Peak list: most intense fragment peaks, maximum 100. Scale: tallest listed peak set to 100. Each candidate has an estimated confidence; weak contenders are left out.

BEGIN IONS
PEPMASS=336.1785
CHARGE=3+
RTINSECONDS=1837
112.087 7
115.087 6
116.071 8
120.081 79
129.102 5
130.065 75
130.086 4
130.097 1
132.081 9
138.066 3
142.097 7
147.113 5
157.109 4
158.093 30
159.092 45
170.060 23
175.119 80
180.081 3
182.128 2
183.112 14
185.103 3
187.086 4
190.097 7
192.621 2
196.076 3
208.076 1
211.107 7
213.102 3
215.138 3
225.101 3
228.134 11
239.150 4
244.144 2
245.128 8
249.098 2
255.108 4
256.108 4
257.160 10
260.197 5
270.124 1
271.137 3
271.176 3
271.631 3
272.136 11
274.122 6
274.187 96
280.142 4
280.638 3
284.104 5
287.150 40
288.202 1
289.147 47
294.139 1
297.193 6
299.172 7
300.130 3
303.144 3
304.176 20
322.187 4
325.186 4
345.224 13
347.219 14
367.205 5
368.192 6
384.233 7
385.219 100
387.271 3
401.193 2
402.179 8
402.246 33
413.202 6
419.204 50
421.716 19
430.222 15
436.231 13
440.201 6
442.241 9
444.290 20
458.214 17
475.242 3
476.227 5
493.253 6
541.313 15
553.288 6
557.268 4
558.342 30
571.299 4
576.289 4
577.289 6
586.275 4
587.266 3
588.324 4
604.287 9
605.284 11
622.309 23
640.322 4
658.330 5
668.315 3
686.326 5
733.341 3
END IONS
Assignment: FRDWQVR - confident
Modified residues: none
Monoisotopic mass: 1005.5144 Da
Share of listed intensity explained: 56%
Bonds covered: 5 of 6
Organism: Homo sapiens
Observed mass: 1005.514 Da
Matched peaks:
y1 175.119
y2 274.187
y3 402.246
y4 588.324
b2 304.176
b3 419.204
b4 605.284
b4²⁺ 303.144
b5 733.341
y1-H2O 157.109
y1-NH3 158.093
y2-NH3 257.160
y3-H2O 384.233
y3-NH3 385.219
y4-NH3 571.299
y5-NH3 686.326
y6-NH3²⁺ 421.716
b2-NH3 287.150
b3-H2O 401.193
b3-NH3 402.179
b4-H2O 587.266
b4-H2O²⁺ 294.139
a4 577.289
int(QV) 228.134
int(RD) 272.136
int(RDW) 458.214
int(RDWQ) 586.275
imm(R-NH3) 112.087
imm(F) 120.081
imm(W) 159.092

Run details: The sample originates from Homo sapiens. The proteins underwent trypsin digestion. For these spectra the fragmentation method was HCD.